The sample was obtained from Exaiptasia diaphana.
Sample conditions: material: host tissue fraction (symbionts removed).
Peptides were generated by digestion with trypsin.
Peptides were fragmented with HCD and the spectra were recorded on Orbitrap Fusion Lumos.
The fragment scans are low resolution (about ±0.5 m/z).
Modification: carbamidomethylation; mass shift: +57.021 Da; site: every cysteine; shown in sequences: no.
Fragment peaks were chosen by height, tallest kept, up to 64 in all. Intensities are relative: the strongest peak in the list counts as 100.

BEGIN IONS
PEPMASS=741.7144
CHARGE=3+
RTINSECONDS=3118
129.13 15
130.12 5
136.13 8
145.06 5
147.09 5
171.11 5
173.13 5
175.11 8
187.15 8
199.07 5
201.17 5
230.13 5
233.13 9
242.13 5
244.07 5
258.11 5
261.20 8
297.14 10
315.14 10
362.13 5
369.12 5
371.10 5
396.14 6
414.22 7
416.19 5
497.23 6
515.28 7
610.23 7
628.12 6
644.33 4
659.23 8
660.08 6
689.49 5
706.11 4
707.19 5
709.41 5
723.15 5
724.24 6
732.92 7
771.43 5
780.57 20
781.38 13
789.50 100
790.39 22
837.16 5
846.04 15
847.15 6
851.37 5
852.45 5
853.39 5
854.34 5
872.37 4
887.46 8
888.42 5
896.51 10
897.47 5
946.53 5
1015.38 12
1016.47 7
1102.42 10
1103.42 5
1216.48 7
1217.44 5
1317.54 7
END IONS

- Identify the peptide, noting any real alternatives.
  SGSTVTIPYTNSGANEEVIKR
How sure: 0.99
Not ruled out: none close

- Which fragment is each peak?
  [(175.11, "y1"), (416.19, "y3"), (515.28, "y4"), (258.11, "y4++"), (644.33, "y5"), (1015.38, "y9"), (1102.42, "y10"), (1216.48, "y11"), (1317.54, "y12"), (659.23, "y12++"), (789.50, "y14++"), (846.04, "y15++"), (896.51, "y16++"), (145.06, "b2"), (497.23, "y4-H2O"), (628.12, "b7-H2O"), (136.13, "immonium Y"), (1016.47, "y9 iso1"), (1217.44, "y11 iso1")]

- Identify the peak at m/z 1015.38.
  The peak at m/z 1015.38 comes from y9, that is, the last 9 residues (GANEEVIKR), charge 1+.

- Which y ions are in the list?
  y1, y3, y4, y5, y9, y10, y11, y12, y14, y15 and y16.

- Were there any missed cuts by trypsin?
  1, on the C-terminal side of K20.